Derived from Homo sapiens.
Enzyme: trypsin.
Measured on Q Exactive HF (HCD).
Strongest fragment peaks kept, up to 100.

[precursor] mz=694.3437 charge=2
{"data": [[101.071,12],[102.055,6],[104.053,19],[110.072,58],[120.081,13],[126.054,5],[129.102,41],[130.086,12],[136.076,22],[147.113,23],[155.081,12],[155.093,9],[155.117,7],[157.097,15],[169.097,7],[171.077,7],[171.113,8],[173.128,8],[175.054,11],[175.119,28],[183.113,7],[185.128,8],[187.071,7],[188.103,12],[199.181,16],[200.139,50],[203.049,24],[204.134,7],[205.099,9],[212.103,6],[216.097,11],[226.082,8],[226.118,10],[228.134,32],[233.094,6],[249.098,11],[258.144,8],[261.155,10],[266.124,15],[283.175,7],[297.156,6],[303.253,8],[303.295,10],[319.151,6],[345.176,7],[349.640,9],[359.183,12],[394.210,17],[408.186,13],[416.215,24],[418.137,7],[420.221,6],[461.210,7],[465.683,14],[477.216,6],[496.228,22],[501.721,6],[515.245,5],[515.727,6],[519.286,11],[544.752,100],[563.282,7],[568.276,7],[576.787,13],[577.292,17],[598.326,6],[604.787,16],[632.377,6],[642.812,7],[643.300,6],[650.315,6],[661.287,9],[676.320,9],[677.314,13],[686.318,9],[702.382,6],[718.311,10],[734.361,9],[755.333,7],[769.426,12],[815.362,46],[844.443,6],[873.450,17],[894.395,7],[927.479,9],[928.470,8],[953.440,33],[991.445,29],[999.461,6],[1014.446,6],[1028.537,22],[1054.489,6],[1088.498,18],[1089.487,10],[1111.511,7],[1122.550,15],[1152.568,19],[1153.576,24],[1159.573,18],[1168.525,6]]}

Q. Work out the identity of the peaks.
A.
m/z 110.072: imm H
m/z 815.362: b7
m/z 129.102: y1-H2O
m/z 147.113: y1
m/z 104.053: imm M
m/z 266.124: b2
m/z 1122.550: y10
m/z 408.186: b7++
m/z 120.081: imm F
m/z 101.071: imm Q
m/z 130.086: y1-NH3
m/z 249.098: b2-NH3
m/z 261.155: y2
m/z 686.318: b6
m/z 102.055: imm E
m/z 999.461: b9
m/z 319.151: b3-H2O
m/z 702.382: y6

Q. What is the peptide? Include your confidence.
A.
- HQAFMAELAQNK, high

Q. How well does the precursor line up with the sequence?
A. The deviation from the calculated m/z of 694.3430 is +1.0 ppm.

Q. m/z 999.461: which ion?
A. The peak at m/z 999.461 belongs to b9, i.e. the first 9 residues (HQAFMAELA), charge 1+.

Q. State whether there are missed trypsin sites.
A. There are none.